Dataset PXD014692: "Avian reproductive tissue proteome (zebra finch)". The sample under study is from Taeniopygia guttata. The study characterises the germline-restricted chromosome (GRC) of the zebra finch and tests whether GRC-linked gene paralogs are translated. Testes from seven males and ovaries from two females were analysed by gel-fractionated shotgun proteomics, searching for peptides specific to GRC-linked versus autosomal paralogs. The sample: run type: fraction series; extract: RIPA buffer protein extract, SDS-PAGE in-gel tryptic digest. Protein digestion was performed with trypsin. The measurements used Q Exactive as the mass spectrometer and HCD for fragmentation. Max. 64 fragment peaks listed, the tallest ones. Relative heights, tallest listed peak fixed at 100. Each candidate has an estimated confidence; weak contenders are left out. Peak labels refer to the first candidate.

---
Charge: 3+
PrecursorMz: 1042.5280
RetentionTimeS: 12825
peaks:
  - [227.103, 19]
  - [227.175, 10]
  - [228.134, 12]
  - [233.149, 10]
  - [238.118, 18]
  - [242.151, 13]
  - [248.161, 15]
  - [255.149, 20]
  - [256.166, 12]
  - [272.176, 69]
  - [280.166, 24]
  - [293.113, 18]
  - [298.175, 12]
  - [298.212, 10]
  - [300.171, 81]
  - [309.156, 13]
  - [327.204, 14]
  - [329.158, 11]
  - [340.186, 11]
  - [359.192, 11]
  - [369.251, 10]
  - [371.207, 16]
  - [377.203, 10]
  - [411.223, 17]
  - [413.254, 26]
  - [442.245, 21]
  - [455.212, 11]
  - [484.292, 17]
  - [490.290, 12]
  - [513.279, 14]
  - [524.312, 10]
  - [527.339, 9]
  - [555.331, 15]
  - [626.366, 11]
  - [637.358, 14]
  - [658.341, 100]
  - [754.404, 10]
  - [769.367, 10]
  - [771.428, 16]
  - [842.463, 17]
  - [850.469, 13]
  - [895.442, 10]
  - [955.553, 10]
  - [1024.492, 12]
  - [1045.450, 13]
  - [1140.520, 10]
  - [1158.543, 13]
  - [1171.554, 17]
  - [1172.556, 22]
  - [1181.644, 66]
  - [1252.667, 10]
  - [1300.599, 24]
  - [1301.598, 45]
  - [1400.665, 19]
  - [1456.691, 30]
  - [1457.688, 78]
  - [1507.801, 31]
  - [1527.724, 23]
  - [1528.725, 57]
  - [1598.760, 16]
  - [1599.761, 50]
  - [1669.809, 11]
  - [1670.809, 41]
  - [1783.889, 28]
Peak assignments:
280.166	internal-PVT-H2O
293.113	b2
298.175	internal-PVT
298.212	internal-IAI
340.186	internal-EIP
411.223	internal-APEI
455.212	internal-PELD
524.312	internal-PEIAI
658.341	y6
754.404	y15²⁺
771.428	y7
842.463	y8
955.553	y9
1045.450	b8
1140.520	b9-H2O
1158.543	b9
1181.644	y11
1507.801	y15
Matches:
  YEFSIEFEIPVTYPGTAPEIAIPELDGK: 90%
Modified residues: none; Precursor error: +2.9 ppm; Share of listed intensity explained: 28%; Bond coverage: 9 of 27; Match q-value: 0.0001; Organism: Taeniopygia guttata; Observed mass: 3124.562 Da